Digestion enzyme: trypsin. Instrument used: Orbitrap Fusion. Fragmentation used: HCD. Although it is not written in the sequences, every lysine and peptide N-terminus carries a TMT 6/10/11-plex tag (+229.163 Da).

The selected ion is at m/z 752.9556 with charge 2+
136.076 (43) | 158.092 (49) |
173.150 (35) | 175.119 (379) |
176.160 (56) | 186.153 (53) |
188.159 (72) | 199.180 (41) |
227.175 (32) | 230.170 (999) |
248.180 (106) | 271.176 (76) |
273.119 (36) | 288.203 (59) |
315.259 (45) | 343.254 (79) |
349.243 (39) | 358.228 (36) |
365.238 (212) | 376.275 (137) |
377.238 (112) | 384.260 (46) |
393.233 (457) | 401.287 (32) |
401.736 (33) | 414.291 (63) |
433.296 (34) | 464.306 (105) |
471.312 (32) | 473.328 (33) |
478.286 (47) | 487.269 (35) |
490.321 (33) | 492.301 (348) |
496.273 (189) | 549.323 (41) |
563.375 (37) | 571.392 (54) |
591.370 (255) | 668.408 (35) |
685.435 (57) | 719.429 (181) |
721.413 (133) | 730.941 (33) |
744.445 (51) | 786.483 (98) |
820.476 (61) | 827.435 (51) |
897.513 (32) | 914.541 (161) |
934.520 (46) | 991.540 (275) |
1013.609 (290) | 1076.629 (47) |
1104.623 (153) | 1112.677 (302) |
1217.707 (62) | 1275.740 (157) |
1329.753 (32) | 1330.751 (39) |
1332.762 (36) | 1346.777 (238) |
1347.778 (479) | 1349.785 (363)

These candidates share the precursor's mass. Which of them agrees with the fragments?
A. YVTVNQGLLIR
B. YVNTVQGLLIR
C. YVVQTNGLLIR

Best fit: C
Matched fragment ions of the b and y series: 12 for A, 12 for B and 18 for C.

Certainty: 0.99
Labelled peaks:
230.170: intact tag
393.233: b1
175.119: y1
492.301: b2
1112.677: y10
1013.609: y9
991.540: b7
591.370: b3
365.238: a1
719.429: b4
914.541: y8
1104.623: b8
464.306: a2
786.483: y7
271.176: y2-NH3
1217.707: b9
820.476: b5
288.203: y2
685.435: y6
571.392: y5
744.445: prec-NH3++
158.092: y1-NH3
1076.629: a8
934.520: b6
384.260: y3-NH3
136.076: imm(Y)
199.180: int. LL-CO
563.375: a3
273.119: int. TNG
668.408: y6-NH3
897.513: y8-NH3
227.175: int. LL
401.287: y3